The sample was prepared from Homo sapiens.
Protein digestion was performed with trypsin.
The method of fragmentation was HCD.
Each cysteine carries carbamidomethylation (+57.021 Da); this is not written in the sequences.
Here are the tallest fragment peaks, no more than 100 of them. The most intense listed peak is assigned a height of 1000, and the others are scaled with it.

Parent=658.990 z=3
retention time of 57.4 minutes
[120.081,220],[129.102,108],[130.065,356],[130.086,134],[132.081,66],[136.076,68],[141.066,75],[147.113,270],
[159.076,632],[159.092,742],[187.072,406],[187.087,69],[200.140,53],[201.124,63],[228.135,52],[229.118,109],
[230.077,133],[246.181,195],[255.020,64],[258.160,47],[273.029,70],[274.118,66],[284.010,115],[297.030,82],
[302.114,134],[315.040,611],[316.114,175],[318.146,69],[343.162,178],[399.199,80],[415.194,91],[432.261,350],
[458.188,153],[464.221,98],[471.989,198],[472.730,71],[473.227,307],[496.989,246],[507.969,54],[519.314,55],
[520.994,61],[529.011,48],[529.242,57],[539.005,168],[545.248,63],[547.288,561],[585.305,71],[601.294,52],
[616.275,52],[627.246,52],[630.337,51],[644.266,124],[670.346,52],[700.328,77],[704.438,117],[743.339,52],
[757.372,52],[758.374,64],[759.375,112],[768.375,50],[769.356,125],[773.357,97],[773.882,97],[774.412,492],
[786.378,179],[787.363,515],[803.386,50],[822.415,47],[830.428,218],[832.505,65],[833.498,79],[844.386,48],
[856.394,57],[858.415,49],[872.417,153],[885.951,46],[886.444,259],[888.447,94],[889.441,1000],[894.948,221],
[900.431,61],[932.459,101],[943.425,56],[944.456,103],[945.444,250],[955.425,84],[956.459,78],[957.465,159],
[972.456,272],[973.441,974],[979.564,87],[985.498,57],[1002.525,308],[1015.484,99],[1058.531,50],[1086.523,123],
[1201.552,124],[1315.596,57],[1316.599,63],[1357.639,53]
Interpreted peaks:
* 147.113 = y1 +K
* 246.181 = y2 +V
* 432.261 = y3 +W
* 547.288 = y4 +D
* 774.412 = y6 +NI
* 889.441 = y7 +D
* 1002.525 = y8 +L
* 773.882 = y12++
* 830.428 = y13++ +I
* 894.948 = y14++ +Q(+0.98)
* 187.072 = b2 +DA
* 316.114 = b3 +Q(+0.98)
* 585.305 = b5 +IR
* 700.328 = b6 +D
* 787.363 = b7 +S
* 973.441 = b8 +W
* 1086.523 = b9 +L
* 1201.552 = b10 +D
* 1315.596 = b11 +N
* 129.102 = y1-H2O
* 130.086 = y1-NH3
* 872.417 = y7-NH3
* 985.498 = y8-NH3
* 885.951 = y14-H2O++
* 886.444 = y14-NH3++
* 955.425 = b8-H2O
* 856.394 = b14-H2O++
* 159.076 = a2
* 945.444 = a8
* 1058.531 = a9
* 200.140 = int. NI-CO
* 201.124 = int. LD-CO
* 228.135 = int. NI
* 229.118 = int. LD
* 230.077 = int. DN
* 274.118 = int. SW
* 302.114 = int. DW
* 343.162 = int. LDN
* 458.188 = int. DNID
* 529.242 = int. WLDN
* 545.248 = int. RDSW
* 159.092 = W immonium
* 1316.599 = b11 iso1
Suggested sequence: DAQ(+0.98)IRDSWLDNIDWVK
Confidence: firm, 99%
Next best: none
Modified residues: deamidation on Q3
Elemental formula: C88H131N23O29
Share of listed intensity explained: 62%
Bonds covered: 14 of 15
Protein match: CD2 antigen cytoplasmic tail-binding protein 2 (CD2BP2, O95400)
Residues: 112-127
Observed mass: 1973.948 Da
Residues whose order the peaks leave open: D1-A2